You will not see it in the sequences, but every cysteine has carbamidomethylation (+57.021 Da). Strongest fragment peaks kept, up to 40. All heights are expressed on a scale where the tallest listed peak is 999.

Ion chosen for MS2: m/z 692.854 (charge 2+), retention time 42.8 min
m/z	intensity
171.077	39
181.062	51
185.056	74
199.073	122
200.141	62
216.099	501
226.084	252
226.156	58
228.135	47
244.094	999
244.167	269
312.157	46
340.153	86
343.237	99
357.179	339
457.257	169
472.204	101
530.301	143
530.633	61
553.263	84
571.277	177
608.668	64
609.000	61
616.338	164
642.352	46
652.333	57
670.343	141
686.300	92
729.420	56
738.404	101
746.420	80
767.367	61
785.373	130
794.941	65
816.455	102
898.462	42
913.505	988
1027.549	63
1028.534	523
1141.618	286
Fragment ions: 244.167 (y2) | 343.237 (y3) | 616.338 (y6) | 729.420 (y7) | 816.455 (y8) | 913.505 (y9) | 457.257 (y9++) | 1028.534 (y10) | 1141.618 (y11) | 244.094 (b2) | 357.179 (b3) | 472.204 (b4) | 226.156 (y2-H2O) | 226.084 (b2-H2O) | 340.153 (b3-NH3) | 216.099 (a2) | 312.157 (DVP internal) | 571.277 (PSLSAD internal)
Shortlist:
1) NEIN[Deamidated]PSLSADVPK (99%)
Modified residues: deamidation on N4 | Formula: C59H97N15O23 | Explained intensity: 76% | Source protein: Ethanolamine kinase 2 (ETNK2, Q9NVF9) | Species: Homo sapiens | Order not shown by the fragments: N1-E2, S8-D10, P12-K13

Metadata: The sample comes from Homo sapiens. Digestion enzyme: trypsin. Fragmentation used: HCD.